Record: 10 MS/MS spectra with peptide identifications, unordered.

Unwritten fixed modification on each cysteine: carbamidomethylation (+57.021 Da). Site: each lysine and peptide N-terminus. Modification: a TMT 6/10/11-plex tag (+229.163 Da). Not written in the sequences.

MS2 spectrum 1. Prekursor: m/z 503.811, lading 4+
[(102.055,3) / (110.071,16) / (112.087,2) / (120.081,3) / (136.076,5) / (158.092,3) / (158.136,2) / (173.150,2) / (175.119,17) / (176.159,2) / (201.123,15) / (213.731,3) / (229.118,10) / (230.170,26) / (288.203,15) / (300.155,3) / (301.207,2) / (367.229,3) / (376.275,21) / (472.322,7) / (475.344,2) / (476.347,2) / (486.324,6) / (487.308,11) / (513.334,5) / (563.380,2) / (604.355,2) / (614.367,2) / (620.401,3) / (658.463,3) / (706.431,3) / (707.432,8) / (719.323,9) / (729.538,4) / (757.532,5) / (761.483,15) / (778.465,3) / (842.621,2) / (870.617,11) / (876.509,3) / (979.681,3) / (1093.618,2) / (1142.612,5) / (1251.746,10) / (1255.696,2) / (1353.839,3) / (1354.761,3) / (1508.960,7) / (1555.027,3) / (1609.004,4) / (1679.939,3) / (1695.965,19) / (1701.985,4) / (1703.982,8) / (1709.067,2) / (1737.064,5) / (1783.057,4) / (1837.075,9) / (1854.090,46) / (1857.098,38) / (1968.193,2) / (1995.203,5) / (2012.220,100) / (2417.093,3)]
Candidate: AKVLHEDKQTR
Confidence in the match: 99%
Calculated mass: 2011.2147 Da; Share of listed intensity explained: 44%; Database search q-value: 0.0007
Peak labels: 2012.220 -> prec, 230.170 -> tag ion, 175.119 -> y1, 110.071 -> imm(H), 761.483 -> y4, 870.617 -> b4, 1251.746 -> b7, 757.532 -> b3, 1737.064 -> b9, 1142.612 -> y7, 729.538 -> a3, 1609.004 -> b8, 658.463 -> b2, 876.509 -> y5, 1354.761 -> y9, 102.055 -> imm(E), 158.092 -> y1-NH3, 1255.696 -> y8, 112.087 -> imm(R-NH3), 1709.067 -> a9, 301.207 -> b1, 842.621 -> a4

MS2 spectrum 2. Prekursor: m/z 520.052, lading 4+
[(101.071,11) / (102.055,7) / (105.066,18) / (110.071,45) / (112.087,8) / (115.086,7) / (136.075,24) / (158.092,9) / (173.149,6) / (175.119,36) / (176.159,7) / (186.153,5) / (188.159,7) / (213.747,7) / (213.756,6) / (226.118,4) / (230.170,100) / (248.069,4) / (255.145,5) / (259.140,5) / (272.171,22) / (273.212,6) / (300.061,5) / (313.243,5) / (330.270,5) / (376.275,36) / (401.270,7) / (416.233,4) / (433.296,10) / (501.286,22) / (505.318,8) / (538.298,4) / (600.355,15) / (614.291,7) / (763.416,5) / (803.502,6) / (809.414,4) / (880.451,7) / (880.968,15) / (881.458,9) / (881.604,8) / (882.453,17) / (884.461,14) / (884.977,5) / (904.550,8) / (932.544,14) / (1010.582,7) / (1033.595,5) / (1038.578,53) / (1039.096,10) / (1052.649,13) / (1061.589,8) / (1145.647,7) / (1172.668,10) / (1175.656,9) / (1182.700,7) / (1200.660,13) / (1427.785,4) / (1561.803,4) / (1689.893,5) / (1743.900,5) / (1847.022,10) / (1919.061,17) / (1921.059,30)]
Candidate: SKEEERLNQEK
Confidence in the match: 90%
Calculated mass: 2076.1784 Da; Share of listed intensity explained: 30%; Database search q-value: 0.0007
Peak labels: 230.170 -> tag ion, 376.275 -> y1, 932.544 -> b4, 1200.660 -> b6-NH3, 101.071 -> imm(Q), 1039.096 -> prec++, 505.318 -> y2, 112.087 -> imm(R-NH3), 904.550 -> a4, 1061.589 -> b5, 1145.647 -> y7, 102.055 -> imm(E), 803.502 -> b3, 1033.595 -> a5, 1427.785 -> b8-NH3

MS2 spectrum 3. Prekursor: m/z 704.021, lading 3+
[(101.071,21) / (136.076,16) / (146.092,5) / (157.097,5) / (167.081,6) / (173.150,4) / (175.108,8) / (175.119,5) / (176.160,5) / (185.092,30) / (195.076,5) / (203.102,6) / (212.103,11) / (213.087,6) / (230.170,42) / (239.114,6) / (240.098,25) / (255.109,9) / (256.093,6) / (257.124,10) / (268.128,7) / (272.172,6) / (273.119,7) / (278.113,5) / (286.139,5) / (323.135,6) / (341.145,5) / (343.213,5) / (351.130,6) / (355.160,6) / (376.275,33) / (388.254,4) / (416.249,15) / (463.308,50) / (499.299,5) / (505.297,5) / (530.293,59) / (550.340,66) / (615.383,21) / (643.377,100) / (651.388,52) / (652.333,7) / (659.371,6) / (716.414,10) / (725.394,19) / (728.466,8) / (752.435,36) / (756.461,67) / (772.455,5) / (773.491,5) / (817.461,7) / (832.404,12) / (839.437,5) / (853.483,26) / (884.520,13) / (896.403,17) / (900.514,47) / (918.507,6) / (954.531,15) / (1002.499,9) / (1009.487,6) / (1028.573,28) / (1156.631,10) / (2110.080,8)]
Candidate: FQM[Oxidation]EDLVYNPEQVPR
Confidence in the match: 90%
Calculated mass: 2109.0404 Da; Share of listed intensity explained: 16%; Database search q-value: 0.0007
Peak labels: 230.170 -> tag ion, 101.071 -> imm(Q), 725.394 -> y6, 896.403 -> b5, 136.076 -> imm(Y), 832.404 -> b5-CH4SO, 1002.499 -> y8, 652.333 -> b3, 1009.487 -> b6, 272.172 -> y2, 175.119 -> y1, 505.297 -> b2, 839.437 -> y7, 499.299 -> y4

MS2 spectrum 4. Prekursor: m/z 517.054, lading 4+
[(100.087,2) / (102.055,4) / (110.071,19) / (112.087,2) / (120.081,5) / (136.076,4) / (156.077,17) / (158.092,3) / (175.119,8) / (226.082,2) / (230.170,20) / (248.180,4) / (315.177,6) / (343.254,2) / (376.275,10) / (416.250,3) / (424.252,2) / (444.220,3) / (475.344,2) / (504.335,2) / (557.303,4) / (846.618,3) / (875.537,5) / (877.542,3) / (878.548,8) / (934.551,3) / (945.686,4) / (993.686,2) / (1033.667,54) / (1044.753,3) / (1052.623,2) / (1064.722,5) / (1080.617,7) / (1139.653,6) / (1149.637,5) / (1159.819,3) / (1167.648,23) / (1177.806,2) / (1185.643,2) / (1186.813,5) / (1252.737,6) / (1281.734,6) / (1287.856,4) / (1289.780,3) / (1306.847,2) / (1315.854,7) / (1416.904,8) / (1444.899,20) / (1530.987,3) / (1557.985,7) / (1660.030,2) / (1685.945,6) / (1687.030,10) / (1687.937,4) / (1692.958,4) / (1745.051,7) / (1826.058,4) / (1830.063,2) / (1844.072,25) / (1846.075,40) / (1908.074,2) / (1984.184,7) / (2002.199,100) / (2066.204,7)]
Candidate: KKLEEELEGM[Oxidation]R
Confidence in the match: 90%
Calculated mass: 2064.1858 Da; Share of listed intensity explained: 20%; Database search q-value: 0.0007
Peak labels: 1444.899 -> b6, 230.170 -> tag ion, 1687.030 -> b8, 1416.904 -> a6, 175.119 -> y1, 1315.854 -> b5, 1557.985 -> b7, 315.177 -> y3-CH4SO, 1186.813 -> b4, 102.055 -> imm(E), 1287.856 -> a5, 557.303 -> y5-CH4SO, 444.220 -> y4-CH4SO, 158.092 -> y1-NH3, 112.087 -> imm(R-NH3)

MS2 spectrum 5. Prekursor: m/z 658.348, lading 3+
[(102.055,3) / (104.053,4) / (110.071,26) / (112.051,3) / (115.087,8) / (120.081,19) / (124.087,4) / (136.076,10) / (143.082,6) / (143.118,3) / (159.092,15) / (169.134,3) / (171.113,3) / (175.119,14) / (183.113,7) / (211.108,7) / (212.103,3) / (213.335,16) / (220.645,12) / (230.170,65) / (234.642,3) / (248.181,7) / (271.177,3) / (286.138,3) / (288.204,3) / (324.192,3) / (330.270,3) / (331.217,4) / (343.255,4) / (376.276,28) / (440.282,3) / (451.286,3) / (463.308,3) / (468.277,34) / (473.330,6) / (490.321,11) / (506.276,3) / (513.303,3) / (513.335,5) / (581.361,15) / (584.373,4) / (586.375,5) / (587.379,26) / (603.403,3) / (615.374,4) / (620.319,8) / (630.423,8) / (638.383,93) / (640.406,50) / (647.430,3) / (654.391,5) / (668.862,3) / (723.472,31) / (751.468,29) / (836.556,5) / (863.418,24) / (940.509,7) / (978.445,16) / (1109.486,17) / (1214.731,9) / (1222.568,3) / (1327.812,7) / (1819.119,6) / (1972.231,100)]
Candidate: THLGLIMDGWNSMIR
Confidence in the match: 99%
Calculated mass: 1972.0226 Da; Share of listed intensity explained: 49%; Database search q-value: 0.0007
Peak labels: 638.383 -> b4, 230.170 -> tag ion, 468.277 -> b2, 723.472 -> a5, 751.468 -> b5, 110.071 -> imm(H), 863.418 -> y7, 1109.486 -> y9, 978.445 -> y8, 581.361 -> b3, 159.092 -> imm(W), 175.119 -> y1, 620.319 -> y5, 331.217 -> b1, 104.053 -> imm(M), 234.642 -> b2++, 440.282 -> a2, 1222.568 -> y10, 288.204 -> y2, 506.276 -> y4, 271.177 -> y2-NH3

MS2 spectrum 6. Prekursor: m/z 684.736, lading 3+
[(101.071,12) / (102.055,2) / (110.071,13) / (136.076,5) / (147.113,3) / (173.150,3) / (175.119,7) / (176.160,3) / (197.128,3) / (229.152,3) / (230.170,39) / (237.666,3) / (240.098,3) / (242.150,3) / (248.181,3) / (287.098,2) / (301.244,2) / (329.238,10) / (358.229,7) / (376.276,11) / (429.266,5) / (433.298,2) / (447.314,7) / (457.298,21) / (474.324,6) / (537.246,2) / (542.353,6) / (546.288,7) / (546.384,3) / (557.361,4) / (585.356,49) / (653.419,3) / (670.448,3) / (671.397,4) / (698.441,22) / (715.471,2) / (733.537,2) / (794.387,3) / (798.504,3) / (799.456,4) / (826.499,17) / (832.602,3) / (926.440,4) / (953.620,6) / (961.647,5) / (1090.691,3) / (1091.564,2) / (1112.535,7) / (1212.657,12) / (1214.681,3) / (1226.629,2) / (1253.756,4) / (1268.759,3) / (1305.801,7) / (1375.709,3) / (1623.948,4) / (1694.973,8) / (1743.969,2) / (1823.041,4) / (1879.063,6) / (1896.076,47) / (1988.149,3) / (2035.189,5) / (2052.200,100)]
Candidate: QALEQYEEVKK
Confidence in the match: 90%
Calculated mass: 2051.1871 Da; Share of listed intensity explained: 41%; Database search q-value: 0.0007
Peak labels: 2052.200 -> prec, 230.170 -> tag ion, 101.071 -> imm(Q), 376.276 -> y1, 1694.973 -> y10, 358.229 -> b1, 542.353 -> b3, 136.076 -> imm(Y), 961.647 -> y4, 429.266 -> b2, 671.397 -> b4, 1253.756 -> y6, 1623.948 -> y9, 799.456 -> b5, 832.602 -> y3, 1090.691 -> y5, 1091.564 -> b7, 102.055 -> imm(E), 733.537 -> y2

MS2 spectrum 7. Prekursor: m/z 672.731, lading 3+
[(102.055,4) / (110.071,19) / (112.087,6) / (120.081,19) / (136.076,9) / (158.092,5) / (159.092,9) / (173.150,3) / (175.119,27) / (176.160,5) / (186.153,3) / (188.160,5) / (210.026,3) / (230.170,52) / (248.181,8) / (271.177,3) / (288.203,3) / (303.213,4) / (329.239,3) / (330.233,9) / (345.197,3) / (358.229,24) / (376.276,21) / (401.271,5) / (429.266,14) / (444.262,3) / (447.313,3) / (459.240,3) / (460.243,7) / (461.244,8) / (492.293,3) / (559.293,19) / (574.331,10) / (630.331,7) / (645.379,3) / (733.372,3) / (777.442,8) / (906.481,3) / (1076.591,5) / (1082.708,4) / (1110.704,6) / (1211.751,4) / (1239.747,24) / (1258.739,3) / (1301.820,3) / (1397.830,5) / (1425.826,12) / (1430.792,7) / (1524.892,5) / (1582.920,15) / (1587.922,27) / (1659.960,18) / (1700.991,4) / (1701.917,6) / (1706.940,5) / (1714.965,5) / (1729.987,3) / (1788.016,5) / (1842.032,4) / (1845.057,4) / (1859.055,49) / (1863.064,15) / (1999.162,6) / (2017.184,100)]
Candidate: QAPGKGLEWVGFIR
Confidence in the match: 99%
Calculated mass: 2015.1722 Da; Share of listed intensity explained: 43%; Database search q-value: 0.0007
Peak labels: 230.170 -> tag ion, 1587.922 -> y12, 175.119 -> y1, 358.229 -> b1, 1239.747 -> b8, 120.081 -> imm(F), 429.266 -> b2, 1425.826 -> b9, 574.331 -> y5-NH3, 159.092 -> imm(W), 330.233 -> a1, 777.442 -> y6, 1110.704 -> b7, 112.087 -> imm(R-NH3), 1524.892 -> b10, 1076.591 -> y9, 401.271 -> a2, 158.092 -> y1-NH3, 1397.830 -> a9, 1082.708 -> a7, 102.055 -> imm(E), 1211.751 -> a8, 288.203 -> y2, 271.177 -> y2-NH3, 492.293 -> y4, 906.481 -> y7

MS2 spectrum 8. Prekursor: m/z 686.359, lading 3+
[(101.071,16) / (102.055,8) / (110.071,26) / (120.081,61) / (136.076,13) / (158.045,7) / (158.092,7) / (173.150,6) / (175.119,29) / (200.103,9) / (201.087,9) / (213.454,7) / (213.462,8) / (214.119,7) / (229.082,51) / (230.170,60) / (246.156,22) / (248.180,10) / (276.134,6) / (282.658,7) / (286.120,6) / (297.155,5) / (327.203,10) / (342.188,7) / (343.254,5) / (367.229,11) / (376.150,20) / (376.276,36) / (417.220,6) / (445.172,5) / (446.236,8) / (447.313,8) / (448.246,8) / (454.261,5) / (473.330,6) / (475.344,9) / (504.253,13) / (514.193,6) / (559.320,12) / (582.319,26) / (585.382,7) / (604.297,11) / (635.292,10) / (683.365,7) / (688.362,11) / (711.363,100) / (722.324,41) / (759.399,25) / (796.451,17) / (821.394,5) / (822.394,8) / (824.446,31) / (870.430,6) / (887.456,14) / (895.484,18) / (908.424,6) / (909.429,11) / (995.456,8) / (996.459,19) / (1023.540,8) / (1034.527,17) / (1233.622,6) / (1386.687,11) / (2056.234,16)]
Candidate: HSQEIAQFQAELAEAR
Confidence in the match: 99%
Calculated mass: 2056.0541 Da; Share of listed intensity explained: 59%; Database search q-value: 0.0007
Peak labels: 711.363 -> b4, 120.081 -> imm(F), 230.170 -> tag ion, 824.446 -> b5, 175.119 -> y1, 582.319 -> b3, 110.071 -> imm(H), 759.399 -> y7, 246.156 -> y2, 895.484 -> b6, 796.451 -> a5, 1034.527 -> y9, 101.071 -> imm(Q), 887.456 -> y8, 559.320 -> y5, 367.229 -> b1, 688.362 -> y6, 201.087 -> int. AE, 200.103 -> int. AQ, 446.236 -> y4, 1023.540 -> b7, 448.246 -> b6++, 102.055 -> imm(E), 282.658 -> b3-H2O++, 683.365 -> a4, 158.092 -> y1-NH3, 1233.622 -> y11, 870.430 -> y8-NH3, 276.134 -> int. QF, 454.261 -> b2

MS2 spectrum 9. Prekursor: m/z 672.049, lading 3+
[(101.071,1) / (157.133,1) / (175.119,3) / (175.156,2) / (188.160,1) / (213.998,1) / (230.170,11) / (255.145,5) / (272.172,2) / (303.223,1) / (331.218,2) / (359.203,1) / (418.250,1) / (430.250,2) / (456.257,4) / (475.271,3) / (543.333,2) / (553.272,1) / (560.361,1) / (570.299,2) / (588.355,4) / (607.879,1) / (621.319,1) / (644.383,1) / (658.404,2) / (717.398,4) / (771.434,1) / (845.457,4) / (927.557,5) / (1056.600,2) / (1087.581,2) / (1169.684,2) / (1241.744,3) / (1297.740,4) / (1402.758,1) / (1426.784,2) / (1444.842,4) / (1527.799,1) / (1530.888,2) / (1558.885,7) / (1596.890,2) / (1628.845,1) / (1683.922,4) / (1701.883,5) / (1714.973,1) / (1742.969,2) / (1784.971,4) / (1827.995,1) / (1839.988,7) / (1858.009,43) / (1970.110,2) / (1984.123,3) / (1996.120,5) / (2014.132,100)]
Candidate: TSGIEQLEKNPSPR
Confidence in the match: 99%
Calculated mass: 2013.1260 Da; Share of listed intensity explained: 67%; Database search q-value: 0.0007
Peak labels: 2014.132 -> prec, 230.170 -> tag ion, 1558.885 -> b10, 255.145 -> y2-NH3, 927.557 -> y6, 1683.922 -> y13, 717.398 -> b5, 588.355 -> b4, 456.257 -> y4, 1444.842 -> b9, 845.457 -> b6, 1297.740 -> y9, 475.271 -> b3, 175.119 -> y1, 272.172 -> y2, 1742.969 -> b12, 331.218 -> b1, 1056.600 -> y7, 1596.890 -> y12, 1169.684 -> y8, 1426.784 -> y10, 1530.888 -> a10, 1087.581 -> b8, 570.299 -> y5, 1714.973 -> a12, 771.434 -> b10-NH3++, 303.223 -> a1, 560.361 -> a4, 359.203 -> y3, 553.272 -> y5-NH3, 101.071 -> imm(Q), 418.250 -> b2

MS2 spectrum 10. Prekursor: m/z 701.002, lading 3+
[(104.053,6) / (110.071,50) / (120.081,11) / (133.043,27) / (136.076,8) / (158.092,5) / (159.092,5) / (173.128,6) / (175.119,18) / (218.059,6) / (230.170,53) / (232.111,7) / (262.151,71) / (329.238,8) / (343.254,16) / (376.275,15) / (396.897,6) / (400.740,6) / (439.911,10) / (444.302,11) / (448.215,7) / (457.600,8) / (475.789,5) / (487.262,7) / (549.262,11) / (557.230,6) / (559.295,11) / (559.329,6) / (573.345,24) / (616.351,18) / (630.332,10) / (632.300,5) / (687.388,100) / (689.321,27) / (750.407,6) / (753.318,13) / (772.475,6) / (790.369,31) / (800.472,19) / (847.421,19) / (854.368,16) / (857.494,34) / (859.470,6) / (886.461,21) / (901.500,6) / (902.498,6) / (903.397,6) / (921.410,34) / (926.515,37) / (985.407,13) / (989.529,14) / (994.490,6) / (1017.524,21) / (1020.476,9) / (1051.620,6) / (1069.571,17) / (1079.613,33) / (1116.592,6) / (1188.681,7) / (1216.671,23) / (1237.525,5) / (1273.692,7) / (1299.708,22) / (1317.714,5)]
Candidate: ITENIGCVMTGM[Oxidation]TADSR
Confidence in the match: 99%
Calculated mass: 2099.9853 Da; Share of listed intensity explained: 58%; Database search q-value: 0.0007
Peak labels: 687.388 -> b4, 262.151 -> y2, 230.170 -> tag ion, 857.494 -> b6, 921.410 -> y9-CH4SO, 790.369 -> y8-CH4SO, 133.043 -> imm(C(cam)), 689.321 -> y7-CH4SO, 573.345 -> b3, 1017.524 -> b7, 800.472 -> b5, 175.119 -> y1, 343.254 -> b1, 854.368 -> y8, 989.529 -> a7, 753.318 -> y7, 985.407 -> y9, 549.262 -> y5, 444.302 -> b2, 1020.476 -> y10-CH4SO, 448.215 -> y4, 772.475 -> a5, 104.053 -> imm(M), 1116.592 -> b8, 158.092 -> y1-NH3, 1237.525 -> y12-CH4SO, 632.300 -> y6-CH4SO

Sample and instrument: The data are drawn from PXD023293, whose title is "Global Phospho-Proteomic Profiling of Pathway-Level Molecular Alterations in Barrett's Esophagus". The sample was sourced from Homo sapiens. The sample was digested using trypsin. For these measurements the instrument was Q Exactive HF-X. These are deconvoluted peaks, so an ion of higher charge, the precursor included, can appear at its 1+ m/z.